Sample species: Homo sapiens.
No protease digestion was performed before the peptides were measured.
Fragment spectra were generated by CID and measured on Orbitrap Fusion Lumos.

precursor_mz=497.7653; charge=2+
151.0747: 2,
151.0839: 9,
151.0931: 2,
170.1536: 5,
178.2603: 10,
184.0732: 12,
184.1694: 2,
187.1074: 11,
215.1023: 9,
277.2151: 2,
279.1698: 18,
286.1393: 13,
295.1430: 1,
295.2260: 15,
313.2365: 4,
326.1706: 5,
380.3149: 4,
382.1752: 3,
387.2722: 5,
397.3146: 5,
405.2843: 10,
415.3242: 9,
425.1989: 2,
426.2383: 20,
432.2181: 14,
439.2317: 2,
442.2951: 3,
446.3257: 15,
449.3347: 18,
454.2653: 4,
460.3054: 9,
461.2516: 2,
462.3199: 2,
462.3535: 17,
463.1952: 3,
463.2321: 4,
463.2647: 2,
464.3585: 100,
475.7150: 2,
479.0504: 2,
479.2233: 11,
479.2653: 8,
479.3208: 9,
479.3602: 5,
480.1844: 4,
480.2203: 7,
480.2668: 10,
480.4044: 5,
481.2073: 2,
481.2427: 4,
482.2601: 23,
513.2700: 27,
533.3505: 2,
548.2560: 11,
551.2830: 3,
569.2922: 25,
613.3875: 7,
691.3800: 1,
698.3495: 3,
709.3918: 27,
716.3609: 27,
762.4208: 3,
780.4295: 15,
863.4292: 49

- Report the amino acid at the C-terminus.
  It is leucine or isoleucine (L/I).

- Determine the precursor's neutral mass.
  993.516 Da, the result of (m/z minus 1.00728) times 2.

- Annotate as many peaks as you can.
  279.1698 y(2) +FL; 426.2383 y(3) +F; 513.2700 y(4) +S; 709.3918 y(6) +PV; 780.4295 y(7) +A; 215.1023 b(2) +DV; 286.1393 b(3) +A; 482.2601 b(5) +PV; 569.2922 b(6) +S; 716.3609 b(7) +F; 863.4292 b(8) +F; 691.3800 y(6)-H2O; 762.4208 y(7)-H2O; 551.2830 b(6)-H2O; 698.3495 b(7)-H2O; 187.1074 a(2); 454.2653 a(5); 295.1430 internal FF; 382.1752 internal SFF; 481.2427 internal VSFF

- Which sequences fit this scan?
  DVAPVSFFL 0.99

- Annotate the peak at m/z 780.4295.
  Peak at m/z 780.4295, assigned y(7): the last 7 residues (APVSFFL), charge 1+.